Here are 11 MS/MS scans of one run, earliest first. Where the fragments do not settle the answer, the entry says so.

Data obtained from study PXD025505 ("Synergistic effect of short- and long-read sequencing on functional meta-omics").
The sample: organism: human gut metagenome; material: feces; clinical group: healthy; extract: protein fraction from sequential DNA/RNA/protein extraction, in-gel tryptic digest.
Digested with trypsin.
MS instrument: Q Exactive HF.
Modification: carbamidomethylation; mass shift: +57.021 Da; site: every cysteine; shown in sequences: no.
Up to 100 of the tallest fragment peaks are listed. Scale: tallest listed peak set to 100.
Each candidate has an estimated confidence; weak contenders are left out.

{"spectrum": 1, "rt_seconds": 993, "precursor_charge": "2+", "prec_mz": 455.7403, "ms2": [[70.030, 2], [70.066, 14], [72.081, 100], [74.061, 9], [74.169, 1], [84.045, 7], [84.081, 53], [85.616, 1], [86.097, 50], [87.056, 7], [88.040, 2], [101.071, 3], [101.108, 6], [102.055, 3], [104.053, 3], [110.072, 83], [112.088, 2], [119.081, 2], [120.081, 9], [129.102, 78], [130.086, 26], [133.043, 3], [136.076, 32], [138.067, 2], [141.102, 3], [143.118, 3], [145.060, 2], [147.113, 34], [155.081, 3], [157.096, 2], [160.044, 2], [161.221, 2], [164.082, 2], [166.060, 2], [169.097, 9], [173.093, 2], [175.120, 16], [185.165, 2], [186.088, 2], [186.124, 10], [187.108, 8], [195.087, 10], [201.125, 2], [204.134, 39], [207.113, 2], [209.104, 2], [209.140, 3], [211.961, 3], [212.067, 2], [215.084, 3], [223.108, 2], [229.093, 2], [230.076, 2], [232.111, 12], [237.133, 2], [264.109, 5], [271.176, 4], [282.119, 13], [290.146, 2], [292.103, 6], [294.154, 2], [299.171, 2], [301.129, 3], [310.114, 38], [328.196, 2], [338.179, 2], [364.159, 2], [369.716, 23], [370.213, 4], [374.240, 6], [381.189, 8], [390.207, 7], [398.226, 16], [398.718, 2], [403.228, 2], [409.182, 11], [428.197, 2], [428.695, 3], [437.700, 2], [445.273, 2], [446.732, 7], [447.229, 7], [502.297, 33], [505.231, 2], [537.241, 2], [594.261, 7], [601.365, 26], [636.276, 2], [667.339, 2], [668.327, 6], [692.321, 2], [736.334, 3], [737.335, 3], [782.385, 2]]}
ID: N[+0.9840]GHVGAGLGK [99%]
Theoretical neutral mass: 909.4668 Da
What each peak is: imm. V = 72.081, imm. H = 110.072, y1-H2O = 129.102, imm. K-NH3 = 84.081, imm. L/I = 86.097, y2 = 204.134, b3 = 310.114, y1 = 147.113, y6 = 502.297, y1-NH3 = 130.086, y7 = 601.365, y8^2 = 369.716, y9^2 = 398.226, a3 = 282.119, b4 = 409.182, y2-H2O = 186.124, int GH = 195.087, y2-NH3 = 187.108, a4 = 381.189, p-NH3^2 = 447.229, b7 = 594.261, p-H2O^2 = 446.732, b3-H2O = 292.103, y4 = 374.240, imm. K = 101.108, int HV-CO = 209.140, int HV = 237.133, y5 = 445.273, int GAGL = 299.171, b6 = 537.241, int GHV = 294.154, a2 = 145.060, int VG = 157.096, a1 = 88.040, int GAG = 186.088

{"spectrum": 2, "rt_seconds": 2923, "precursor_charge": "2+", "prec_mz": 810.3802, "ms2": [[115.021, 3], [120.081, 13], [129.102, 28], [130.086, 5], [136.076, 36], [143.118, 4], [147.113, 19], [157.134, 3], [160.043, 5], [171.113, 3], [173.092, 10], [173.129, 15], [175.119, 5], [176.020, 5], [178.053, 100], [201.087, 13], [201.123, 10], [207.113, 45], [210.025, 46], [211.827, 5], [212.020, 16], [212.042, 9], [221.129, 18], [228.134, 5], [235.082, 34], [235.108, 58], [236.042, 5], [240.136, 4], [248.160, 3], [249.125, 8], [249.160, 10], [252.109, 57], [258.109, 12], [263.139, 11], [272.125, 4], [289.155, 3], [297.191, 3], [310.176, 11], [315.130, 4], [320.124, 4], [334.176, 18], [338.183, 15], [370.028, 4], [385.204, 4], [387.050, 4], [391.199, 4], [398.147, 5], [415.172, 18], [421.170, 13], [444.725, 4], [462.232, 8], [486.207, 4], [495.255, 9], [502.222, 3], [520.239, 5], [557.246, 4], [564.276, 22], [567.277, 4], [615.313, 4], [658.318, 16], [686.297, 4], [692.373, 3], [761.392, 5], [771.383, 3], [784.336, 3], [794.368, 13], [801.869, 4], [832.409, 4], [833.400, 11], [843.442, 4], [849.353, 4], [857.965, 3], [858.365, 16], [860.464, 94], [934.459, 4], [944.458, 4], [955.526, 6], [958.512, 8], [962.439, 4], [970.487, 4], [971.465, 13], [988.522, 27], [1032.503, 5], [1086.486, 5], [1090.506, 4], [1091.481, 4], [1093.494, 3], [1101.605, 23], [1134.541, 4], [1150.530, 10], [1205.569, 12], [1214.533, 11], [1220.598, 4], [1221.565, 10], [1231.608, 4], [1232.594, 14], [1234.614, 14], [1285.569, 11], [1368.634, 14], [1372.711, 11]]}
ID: SFVAGADIGSM[+15.9949]STMTK picked at isotope +1 [95%]
Theoretical neutral mass: 1617.7378 Da
What each peak is: b2 = 235.108, a2 = 207.113, y1-H2O = 129.102, y1 = 147.113, b3 = 334.176, y8 = 858.365, imm. F = 120.081, y8-CH4SO = 794.368, y8-NH3^2 = 421.170, y9 = 971.465, y13 = 1285.569, y12 = 1214.533, b5 = 462.232, y10 = 1086.486, b8 = 761.392, int VAG = 228.134, y1-NH3 = 130.086, y5 = 567.277, int AGAD = 315.130, y2 = 248.160

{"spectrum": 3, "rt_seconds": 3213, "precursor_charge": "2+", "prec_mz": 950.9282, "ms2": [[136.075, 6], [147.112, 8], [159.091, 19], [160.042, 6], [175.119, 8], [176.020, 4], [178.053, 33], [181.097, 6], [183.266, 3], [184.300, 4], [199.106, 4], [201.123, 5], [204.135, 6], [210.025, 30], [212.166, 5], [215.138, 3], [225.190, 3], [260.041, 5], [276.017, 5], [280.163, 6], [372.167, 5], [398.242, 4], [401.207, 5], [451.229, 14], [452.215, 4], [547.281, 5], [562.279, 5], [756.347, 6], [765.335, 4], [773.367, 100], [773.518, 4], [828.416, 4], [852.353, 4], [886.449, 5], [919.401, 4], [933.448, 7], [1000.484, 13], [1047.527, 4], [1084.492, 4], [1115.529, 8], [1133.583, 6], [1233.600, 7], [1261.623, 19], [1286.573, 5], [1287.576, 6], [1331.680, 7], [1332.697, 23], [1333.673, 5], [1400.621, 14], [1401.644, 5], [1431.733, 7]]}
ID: AGWGQNGNDNIPNSNWR picked at isotope +1 [98%]
Theoretical neutral mass: 1898.8408 Da
What each peak is: y6 = 773.367, imm. W = 159.091, y12 = 1400.621, y8 = 1000.484, y1 = 175.119, y9 = 1115.529, y6-NH3 = 756.347, y11 13C = 1287.576, y7 = 886.449, y11 = 1286.573, b4 = 372.167, y4 = 562.279

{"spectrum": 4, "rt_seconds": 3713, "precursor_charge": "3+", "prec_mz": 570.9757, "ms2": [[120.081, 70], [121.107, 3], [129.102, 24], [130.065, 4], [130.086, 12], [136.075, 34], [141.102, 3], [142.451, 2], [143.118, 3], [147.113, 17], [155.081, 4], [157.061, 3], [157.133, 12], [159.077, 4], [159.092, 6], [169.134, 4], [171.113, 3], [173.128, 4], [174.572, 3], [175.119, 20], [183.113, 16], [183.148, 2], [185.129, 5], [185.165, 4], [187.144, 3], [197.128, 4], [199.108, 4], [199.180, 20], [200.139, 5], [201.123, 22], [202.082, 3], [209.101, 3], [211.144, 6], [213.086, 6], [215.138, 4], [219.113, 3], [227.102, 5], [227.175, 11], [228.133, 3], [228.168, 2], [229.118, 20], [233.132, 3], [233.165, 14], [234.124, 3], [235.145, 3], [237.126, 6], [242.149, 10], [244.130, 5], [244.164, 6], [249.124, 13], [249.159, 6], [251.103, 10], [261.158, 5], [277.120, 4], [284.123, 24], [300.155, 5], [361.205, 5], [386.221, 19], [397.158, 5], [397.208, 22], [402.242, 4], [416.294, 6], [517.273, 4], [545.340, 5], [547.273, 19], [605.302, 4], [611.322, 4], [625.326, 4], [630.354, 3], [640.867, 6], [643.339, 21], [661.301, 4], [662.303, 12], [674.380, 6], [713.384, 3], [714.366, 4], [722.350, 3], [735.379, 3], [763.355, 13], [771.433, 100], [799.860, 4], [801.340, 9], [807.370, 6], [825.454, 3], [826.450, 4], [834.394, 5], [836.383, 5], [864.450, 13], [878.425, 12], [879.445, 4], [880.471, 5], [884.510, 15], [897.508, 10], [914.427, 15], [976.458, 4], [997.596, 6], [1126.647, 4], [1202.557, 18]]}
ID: LDSNPGELIPEELRK picked at isotope +1 [98%]
Theoretical neutral mass: 1708.8996 Da
What each peak is: y6 = 771.433, y1-H2O = 129.102, int PGE = 284.123, a2 = 201.123, int PGEL = 397.208, b2 = 229.118, y6^2 = 386.221, y1 = 147.113, y7 = 884.510, y1-NH3 = 130.086, y5 = 674.380, y11^2 = 640.867, y8 = 997.596, y3 = 416.294, y4 = 545.340, y3-NH3^2 = 200.139, int GEL = 300.155, int PEELR = 625.326, y9 = 1126.647

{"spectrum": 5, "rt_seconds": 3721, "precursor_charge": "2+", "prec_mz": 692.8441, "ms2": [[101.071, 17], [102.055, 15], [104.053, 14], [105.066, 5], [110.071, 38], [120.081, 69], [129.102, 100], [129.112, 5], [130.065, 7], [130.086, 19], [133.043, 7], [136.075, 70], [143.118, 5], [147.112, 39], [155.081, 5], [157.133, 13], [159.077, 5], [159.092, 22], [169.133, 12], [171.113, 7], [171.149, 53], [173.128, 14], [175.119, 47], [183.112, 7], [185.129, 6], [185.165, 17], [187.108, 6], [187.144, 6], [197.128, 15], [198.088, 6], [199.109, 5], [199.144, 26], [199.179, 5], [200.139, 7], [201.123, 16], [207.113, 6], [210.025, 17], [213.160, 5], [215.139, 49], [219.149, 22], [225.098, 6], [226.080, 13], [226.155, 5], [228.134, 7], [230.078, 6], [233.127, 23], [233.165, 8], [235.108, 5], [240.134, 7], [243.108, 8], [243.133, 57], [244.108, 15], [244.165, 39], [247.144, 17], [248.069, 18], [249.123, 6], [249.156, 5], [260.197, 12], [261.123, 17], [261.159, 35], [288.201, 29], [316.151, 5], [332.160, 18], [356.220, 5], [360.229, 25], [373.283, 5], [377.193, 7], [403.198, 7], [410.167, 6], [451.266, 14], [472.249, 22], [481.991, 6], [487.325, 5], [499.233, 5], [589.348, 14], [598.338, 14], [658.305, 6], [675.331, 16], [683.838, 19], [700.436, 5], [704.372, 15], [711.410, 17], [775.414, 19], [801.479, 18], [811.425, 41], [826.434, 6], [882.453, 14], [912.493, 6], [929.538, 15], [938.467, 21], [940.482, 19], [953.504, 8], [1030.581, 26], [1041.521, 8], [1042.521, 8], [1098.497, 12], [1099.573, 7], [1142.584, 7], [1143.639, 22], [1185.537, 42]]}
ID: VVSCYADIVAMR picked at isotope +1 [99%]
Theoretical neutral mass: 1382.6686 Da
What each peak is: imm. Y = 136.075, a2 = 171.149, y1 = 175.119, y10 = 1185.537, b2 = 199.144, y8 = 938.467, y7 = 775.414, p-NH3^2 = 683.838, y6 = 704.372, y5 = 589.348, imm. M = 104.053, y9 = 1098.497, imm. C(cam) = 133.043, y3 = 377.193, imm. R = 129.112

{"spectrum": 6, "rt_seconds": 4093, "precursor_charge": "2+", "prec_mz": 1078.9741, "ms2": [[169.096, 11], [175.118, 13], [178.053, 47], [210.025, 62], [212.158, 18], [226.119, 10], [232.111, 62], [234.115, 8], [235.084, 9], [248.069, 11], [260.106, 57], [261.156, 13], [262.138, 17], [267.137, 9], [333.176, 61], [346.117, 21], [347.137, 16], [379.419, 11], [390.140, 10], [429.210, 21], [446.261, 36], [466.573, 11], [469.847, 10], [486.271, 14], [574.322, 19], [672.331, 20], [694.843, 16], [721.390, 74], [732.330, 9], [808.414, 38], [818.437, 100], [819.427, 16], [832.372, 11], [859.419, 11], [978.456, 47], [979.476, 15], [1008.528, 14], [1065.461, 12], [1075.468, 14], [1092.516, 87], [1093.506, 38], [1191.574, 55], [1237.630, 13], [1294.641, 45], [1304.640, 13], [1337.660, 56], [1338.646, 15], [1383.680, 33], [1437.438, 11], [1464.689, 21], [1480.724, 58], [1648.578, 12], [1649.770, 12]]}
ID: CVSCGQCLVNCPFGAIADK picked at isotope +1 [99%]
Theoretical neutral mass: 2154.9319 Da
What each peak is: y8 = 818.437, y10 = 1092.516, y7 = 721.390, a2 = 232.111, y3 = 333.176, b2 = 260.106, y11 = 1191.574, y9 = 978.456, y4 = 446.261, int CGQ = 346.117, y13 = 1464.689, y6 = 574.322, y2 = 262.138, b3 = 347.137, int PFGAI = 486.271, y10-NH3 = 1075.468, y15 = 1649.770, int SC = 248.069

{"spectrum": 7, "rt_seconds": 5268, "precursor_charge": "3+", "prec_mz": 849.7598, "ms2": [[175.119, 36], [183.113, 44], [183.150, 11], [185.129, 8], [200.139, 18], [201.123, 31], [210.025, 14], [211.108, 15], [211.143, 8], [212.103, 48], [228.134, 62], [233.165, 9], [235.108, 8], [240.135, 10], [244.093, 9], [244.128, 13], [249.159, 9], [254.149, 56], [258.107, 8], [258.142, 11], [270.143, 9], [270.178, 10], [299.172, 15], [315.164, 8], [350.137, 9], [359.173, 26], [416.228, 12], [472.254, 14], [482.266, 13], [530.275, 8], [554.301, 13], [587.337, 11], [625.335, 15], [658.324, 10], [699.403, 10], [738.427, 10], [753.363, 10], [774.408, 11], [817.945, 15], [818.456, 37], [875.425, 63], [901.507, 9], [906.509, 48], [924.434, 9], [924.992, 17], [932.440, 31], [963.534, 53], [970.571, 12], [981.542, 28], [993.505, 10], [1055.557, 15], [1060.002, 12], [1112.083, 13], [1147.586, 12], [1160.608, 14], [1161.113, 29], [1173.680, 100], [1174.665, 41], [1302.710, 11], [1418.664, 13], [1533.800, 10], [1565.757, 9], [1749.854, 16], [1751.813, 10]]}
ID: VTAALNLNPSFFDDHLTMNLNAK picked at isotope +1 [45%]; or VTAALN[+0.9840]LNPSFFDDHLTMNLNAK [15%]
The 1 Da shift has two readings: isotope or deamidation.
What each peak is (top candidate): y15^2 = 875.425, b3-H2O = 254.149, b10-H2O = 963.534, b2-H2O = 183.113, y16^2 = 932.440, b2 = 201.123, b10 = 981.542, y2-H2O = 200.139, y15 = 1749.854, int ALN = 299.172, int TAA = 244.128, y12 = 1418.664, y13 = 1565.757, y3-NH3 = 315.164

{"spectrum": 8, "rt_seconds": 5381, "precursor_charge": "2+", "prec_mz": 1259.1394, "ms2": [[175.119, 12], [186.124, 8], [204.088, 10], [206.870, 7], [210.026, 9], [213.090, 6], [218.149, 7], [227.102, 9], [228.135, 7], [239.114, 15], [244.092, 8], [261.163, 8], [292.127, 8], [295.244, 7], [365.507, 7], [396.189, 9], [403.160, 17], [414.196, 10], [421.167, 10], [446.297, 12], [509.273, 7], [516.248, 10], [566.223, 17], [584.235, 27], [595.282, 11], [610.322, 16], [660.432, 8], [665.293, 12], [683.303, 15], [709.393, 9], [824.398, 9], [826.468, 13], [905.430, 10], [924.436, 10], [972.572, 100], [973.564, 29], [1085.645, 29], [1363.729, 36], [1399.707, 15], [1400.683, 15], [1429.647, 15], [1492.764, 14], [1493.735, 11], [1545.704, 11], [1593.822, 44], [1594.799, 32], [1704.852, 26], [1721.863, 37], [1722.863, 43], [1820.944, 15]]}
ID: IN[+0.9840]GFTYVQTEYDIPSQTLTVVK [90%]
Theoretical neutral mass: 2516.2686 Da
What each peak is: y9 = 972.572, y14 = 1593.822, y15 13C = 1722.863, y15 = 1721.863, y12 = 1363.729, y10 = 1085.645, y15-NH3 = 1704.852, y16 = 1820.944, y13 = 1492.764, y4 = 446.297, b13 = 1545.704, b5-H2O = 516.248, int N[+0.9840]GFT = 421.167, b8 = 924.436, int PSQT = 414.196, y6 = 660.432

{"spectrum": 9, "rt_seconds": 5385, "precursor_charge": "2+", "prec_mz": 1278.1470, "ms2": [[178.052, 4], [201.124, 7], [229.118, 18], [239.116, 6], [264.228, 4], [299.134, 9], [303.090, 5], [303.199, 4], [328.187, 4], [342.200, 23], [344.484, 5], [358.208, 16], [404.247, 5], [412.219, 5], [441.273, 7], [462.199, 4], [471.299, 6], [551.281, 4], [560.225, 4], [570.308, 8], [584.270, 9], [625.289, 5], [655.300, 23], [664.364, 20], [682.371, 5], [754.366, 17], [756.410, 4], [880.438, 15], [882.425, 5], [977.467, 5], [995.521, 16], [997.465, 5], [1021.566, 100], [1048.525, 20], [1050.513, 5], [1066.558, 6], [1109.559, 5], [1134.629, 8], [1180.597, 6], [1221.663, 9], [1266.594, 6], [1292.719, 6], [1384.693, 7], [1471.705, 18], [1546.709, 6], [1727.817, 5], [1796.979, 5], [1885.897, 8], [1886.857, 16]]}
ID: DLLVEVGTNAASGFATQYQNAGTVK picked at isotope +1 [98%]
Theoretical neutral mass: 2553.2711 Da
What each peak is: b3 = 342.200, y21-H2O^2 = 1048.525, y14 = 1471.705, b2 = 229.118, b10-NH3 = 995.521, y8 = 880.438, y19 = 1885.897, b5 = 570.308, a2 = 201.124, y13 = 1384.693, b4 = 441.273, b11-NH3 = 1066.558, y11 = 1180.597, y4 = 404.247, y10 = 1109.559, y17 = 1727.817, int VEV = 328.187

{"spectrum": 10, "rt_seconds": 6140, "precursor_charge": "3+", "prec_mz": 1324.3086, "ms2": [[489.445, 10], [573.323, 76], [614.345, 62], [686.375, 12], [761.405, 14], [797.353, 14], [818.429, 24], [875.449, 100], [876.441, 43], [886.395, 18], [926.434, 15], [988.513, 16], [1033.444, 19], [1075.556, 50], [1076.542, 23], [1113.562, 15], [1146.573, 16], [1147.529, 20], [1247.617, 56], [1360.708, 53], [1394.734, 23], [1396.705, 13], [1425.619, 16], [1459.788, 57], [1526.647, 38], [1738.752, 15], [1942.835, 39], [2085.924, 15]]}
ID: VAHYTANEFNYDTPDWLGDTTVVITASLGGSTPETVK picked at isotope +1 [90%]
Theoretical neutral mass: 3968.8956 Da
What each peak is: y9 = 875.449, y5 = 573.323, y15 = 1459.788, y14 = 1360.708, y11 = 1075.556, b13 = 1526.647, y8 = 818.429, b10 = 1147.529, b8 = 886.395, y10 = 988.513, b12 = 1425.619, b15 = 1738.752, y7 = 761.405

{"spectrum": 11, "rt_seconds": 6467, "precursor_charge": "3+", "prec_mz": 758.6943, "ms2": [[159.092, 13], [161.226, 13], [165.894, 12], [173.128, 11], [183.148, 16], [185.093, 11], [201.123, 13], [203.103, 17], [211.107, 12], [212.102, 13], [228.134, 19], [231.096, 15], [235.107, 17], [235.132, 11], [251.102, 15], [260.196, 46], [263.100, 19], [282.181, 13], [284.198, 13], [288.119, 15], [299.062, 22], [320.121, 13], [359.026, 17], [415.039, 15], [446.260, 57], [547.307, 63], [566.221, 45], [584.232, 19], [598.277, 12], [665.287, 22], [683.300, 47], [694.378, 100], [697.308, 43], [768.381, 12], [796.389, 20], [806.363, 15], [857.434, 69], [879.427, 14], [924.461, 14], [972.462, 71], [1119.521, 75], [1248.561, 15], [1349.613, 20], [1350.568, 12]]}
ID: IN[+0.9840]GFTYVQTEFDYFTGELK picked at isotope +1 [85%]
Theoretical neutral mass: 2272.0576 Da
What each peak is: y6 = 694.378, y9 = 1119.521, y8 = 972.462, y7 = 857.434, y5 = 547.307, y4 = 446.260, y2 = 260.196, b6 = 697.308, y11 = 1349.613, b7 = 796.389, int VQ = 228.134, int FD = 263.100, int TE-CO = 203.103, int FD-CO = 235.107, int TGE = 288.119, int TE = 231.096, y10 = 1248.561, b8 = 924.461, a2 = 201.123, int N[+0.9840]GF = 320.121, b2-H2O = 211.107